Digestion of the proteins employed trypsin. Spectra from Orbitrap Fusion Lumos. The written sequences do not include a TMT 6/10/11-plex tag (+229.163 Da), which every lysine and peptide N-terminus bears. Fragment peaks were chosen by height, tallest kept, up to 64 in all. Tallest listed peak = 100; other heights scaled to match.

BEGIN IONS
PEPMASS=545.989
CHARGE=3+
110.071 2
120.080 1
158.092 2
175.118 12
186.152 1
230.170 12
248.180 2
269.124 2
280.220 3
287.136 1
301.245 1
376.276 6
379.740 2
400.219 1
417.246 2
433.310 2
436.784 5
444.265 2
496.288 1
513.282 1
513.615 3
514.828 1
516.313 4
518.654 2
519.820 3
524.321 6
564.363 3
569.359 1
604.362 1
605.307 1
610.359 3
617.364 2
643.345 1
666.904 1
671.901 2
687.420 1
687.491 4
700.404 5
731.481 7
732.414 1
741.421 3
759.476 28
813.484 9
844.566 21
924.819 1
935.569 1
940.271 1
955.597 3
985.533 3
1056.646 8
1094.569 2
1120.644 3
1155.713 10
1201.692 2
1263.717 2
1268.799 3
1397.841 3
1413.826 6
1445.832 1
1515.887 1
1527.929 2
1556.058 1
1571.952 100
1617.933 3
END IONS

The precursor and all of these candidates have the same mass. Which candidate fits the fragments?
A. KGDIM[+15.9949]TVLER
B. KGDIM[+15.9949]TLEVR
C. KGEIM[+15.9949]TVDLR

A fits best. Tally of matched b and y ions: 9 for A, 6 for B and 2 for C.

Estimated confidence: very high, 99%
Fragment annotation: 158.092 (y1-NH3), 175.118 (y1), 230.170 (tag ion), 287.136 (y2-NH3), 400.219 (y3-NH3), 417.246 (y3), 436.784 (b4++), 516.313 (y4), 610.359 (b7++), 617.364 (y5), 666.904 (b8++), 731.481 (a3), 759.476 (b3), 813.484 (y7-CH4SO), 955.597 (b5-CH4SO), 985.533 (y9-CH4SO), 1056.646 (b6-CH4SO), 1120.644 (b6), 1155.713 (b7-CH4SO), 1201.692 (b7-H2O), 1268.799 (b8-CH4SO), 1397.841 (b9-CH4SO)